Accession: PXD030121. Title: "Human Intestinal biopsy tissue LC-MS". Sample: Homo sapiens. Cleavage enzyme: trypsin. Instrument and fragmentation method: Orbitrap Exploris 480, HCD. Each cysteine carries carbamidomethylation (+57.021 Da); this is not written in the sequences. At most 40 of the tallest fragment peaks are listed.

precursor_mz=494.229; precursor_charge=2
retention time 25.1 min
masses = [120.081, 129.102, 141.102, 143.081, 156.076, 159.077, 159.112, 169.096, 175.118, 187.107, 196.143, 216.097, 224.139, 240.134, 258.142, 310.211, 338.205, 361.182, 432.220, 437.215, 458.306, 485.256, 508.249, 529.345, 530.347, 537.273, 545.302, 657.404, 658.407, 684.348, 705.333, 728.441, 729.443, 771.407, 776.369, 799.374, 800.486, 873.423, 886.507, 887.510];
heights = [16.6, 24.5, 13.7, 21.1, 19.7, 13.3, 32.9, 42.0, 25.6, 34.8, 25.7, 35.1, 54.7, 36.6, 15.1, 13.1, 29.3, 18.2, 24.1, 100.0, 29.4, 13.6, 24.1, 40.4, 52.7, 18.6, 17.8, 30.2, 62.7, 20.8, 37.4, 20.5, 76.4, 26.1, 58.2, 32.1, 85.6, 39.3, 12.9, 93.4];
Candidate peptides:
- STDFFQSR [very likely, 90%]
Theoretical neutral mass: 986.4458 Da | Intensity explained: 8% | Bond coverage: 4 of 7 | Source protein: Sortilin-related receptor (SORL1, Q92673) | Protein positions: 280-287 | Protein's organism: Homo sapiens | Measured neutral mass: 986.443 Da | Residues the ladder does not order: S1-T2, F5-S7
Marked peaks: 175.118 (y1+), 537.273 (y4+), 684.348 (y5+), 799.374 (y6+), 120.081 (immonium F)
Likely co-fragmented peptide: IPACIAGER (2+), giving 361.182 (y3+), 432.220 (y4+), 545.302 (y5+), 705.333 (y6+), 776.369 (y7+), 873.423 (y8+)